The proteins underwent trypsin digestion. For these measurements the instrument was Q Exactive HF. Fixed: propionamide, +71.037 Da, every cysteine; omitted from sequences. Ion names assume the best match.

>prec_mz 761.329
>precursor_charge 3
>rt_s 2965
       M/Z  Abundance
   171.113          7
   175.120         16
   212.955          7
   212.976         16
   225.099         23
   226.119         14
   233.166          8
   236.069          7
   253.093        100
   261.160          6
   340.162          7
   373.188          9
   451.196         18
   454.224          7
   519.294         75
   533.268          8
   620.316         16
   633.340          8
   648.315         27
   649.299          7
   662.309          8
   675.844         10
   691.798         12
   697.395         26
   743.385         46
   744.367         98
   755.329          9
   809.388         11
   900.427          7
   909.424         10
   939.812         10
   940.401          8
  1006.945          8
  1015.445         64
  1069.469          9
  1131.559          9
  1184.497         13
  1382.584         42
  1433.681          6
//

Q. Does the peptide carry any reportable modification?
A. No, nothing to report.

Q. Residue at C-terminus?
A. Arginine, i.e. R.

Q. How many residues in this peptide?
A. The peptide has 20 residues.

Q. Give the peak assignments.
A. 175.120 [y1], 533.268 [y5], 662.309 [y6], 809.388 [y7], 940.401 [y8], 1069.469 [y9], 1184.497 [y10], 1382.584 [y12], 691.798 [y12^2], 909.424 [y16^2], 1015.445 [y18^2], 253.093 [b2], 1006.945 [y18-NH3^2], 225.099 [a2], 755.329 [parent-H2O^3], 451.196 [int HPTD]

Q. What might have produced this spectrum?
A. DHPDLQGHPTDEMFESVGDR
Confidence: confident

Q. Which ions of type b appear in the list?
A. b2.

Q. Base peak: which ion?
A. m/z 253.093 corresponds to b2, i.e. the first 2 residues (DH), charge 1+.